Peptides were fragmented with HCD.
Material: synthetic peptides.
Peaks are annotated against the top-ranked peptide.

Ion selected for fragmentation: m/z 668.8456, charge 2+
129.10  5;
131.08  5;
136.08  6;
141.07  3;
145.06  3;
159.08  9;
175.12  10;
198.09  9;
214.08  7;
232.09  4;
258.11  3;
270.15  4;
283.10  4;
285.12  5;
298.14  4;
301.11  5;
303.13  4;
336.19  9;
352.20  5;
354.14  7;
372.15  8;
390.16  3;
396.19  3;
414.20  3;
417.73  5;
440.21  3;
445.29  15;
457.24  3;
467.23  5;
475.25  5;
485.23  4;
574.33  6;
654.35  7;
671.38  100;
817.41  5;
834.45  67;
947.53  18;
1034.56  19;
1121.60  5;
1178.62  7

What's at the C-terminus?
Arginine [R].

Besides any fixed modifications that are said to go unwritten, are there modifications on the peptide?
No, there is none to report.

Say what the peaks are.
y1 175.12
y4 445.29
y5 574.33
y6 671.38
y6(2+) 336.19
y7 834.45
y7(2+) 417.73
y8 947.53
y9 1034.56
y10 1121.60
y11 1178.62
b2 159.08
b4 303.13
b5 390.16
y6-NH3 654.35
y7-NH3 817.41
b2-H2O 141.07
b3-H2O 198.09
b4-H2O 285.12
b5-H2O 372.15
b6-H2O 485.23
a2 131.08
internal SG 145.06
internal SGS-H2O 214.08
internal SGS 232.09
internal PEA 298.14
imm(Y) 136.08

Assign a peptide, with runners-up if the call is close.
1. ASGSSIYPEAKAR (confidence 0.99)

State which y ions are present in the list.
y1, y4, y5, y6, y7, y8, y9, y10 and y11.

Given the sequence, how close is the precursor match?
The calculated m/z comes out at 668.8464, for an error of -1.2 ppm.

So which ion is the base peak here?
Assignment for m/z 671.38: y6, i.e. the last 6 residues (PEAKAR), charge 1+.